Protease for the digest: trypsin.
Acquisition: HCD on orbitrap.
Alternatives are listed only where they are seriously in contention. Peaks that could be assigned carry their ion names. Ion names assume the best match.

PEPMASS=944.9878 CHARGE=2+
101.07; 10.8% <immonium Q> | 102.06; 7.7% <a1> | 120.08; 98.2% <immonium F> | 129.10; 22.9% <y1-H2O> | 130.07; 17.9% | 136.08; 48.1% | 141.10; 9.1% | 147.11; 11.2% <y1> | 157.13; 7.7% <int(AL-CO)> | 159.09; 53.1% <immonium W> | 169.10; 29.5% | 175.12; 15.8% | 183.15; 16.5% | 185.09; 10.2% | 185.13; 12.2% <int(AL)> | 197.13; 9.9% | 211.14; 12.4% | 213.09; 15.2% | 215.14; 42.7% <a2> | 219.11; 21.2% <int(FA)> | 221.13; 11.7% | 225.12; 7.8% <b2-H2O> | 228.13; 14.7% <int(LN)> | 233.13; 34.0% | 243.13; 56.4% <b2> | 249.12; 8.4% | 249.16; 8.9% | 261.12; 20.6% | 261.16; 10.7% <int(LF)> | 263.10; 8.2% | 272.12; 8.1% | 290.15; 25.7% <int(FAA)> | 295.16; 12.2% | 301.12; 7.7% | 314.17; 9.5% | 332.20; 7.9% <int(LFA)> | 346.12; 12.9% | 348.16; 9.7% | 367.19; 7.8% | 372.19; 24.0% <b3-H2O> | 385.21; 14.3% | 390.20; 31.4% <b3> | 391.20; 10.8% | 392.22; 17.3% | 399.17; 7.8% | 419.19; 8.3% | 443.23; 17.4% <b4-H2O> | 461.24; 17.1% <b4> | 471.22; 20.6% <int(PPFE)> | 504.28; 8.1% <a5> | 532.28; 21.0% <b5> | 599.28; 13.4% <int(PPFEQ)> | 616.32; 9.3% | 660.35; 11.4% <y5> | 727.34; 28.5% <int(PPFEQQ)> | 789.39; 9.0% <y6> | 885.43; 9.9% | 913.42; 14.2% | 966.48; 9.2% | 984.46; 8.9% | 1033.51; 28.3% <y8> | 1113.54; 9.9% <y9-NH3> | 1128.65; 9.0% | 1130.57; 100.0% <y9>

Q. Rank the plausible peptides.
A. ELFAALNPPFEQQWAK 99%

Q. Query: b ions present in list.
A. b2, b3, b4 and b5.